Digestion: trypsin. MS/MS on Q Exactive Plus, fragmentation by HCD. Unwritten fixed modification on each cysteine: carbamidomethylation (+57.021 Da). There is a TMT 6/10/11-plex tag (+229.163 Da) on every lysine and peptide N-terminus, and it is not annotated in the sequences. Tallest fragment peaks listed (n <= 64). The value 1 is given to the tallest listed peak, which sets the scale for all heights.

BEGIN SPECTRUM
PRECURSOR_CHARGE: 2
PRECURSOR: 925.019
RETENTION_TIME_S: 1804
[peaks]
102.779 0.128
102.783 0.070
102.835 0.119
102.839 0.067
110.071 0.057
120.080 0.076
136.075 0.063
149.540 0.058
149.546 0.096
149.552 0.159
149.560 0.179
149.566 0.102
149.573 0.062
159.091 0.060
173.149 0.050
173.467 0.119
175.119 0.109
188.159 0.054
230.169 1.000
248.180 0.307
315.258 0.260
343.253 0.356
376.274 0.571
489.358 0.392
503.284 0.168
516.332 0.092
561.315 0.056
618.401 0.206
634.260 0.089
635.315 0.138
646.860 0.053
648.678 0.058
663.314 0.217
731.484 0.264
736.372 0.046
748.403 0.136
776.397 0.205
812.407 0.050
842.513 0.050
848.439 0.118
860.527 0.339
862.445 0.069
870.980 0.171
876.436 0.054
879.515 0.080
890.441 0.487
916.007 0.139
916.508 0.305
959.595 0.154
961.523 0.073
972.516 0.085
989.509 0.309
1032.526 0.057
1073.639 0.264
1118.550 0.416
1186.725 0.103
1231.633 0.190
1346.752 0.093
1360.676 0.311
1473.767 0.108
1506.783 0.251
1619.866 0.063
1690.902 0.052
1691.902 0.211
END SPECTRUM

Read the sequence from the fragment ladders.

Precursor: m/z 925.019; charge: 2+; neutral mass: 1848.023 Da.

y series read C-terminus first; origin at water plus a proton (19.018):
y1 376.274: +357.256 = K(+229.16)
y2 489.358: +113.084 = L/I
y3 618.401: +129.043 = E
y4 731.484: +113.083 = L/I
y5 860.527: +129.043 = E
y6 959.595: +99.068 = V
y7 1073.639: +114.044 = N
y8 1186.725: +113.086 = L/I
y9 1346.752: +160.027 = C(+57.02)
y10 1506.783: +160.031 = C(+57.02)
What is left from the last y ion to MH+: 342.25 = L/I with the terminal +229.16

b series (read from the N-terminus; start 1.007, a proton):
b1 343.253: +342.246 = L/I with the terminal +229.16
b2 503.284: +160.031 = C(+57.02)
b3 663.314: +160.030 = C(+57.02)
b4 776.397: +113.083 = L/I
b5 890.441: +114.044 = N
b6 989.509: +99.068 = V
b7 1118.550: +129.041 = E
b8 1231.633: +113.083 = L/I
b9 1360.676: +129.043 = E
b10 1473.767: +113.091 = L/I
Last b ion to MH+ minus water: 357.25 = K(+229.16)

This spectrum was matched to ICCLNVELELK, which has a computed mass of 1848.025 Da. Caveat: nothing in these steps tells L from I.

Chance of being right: 99%
Peak assignments:
230.169  whole tag
376.274  y(1)+
890.441  b(5)+
1118.550  b(7)+
489.358  y(2)+
343.253  b(1)+
860.527  y(5)+
1360.676  b(9)+
989.509  b(6)+
916.508  prec-NH3++
731.484  y(4)+
1073.639  y(7)+
315.258  a(1)+
1506.783  y(10)+
663.314  b(3)+
618.401  y(3)+
776.397  b(4)+
1231.633  b(8)+
503.284  b(2)+
959.595  y(6)+
916.007  prec-H2O++
635.315  a(3)+
748.403  a(4)+
1473.767  b(10)+
1186.725  y(8)+
1346.752  y(9)+
862.445  a(5)+
842.513  y(5)-H2O+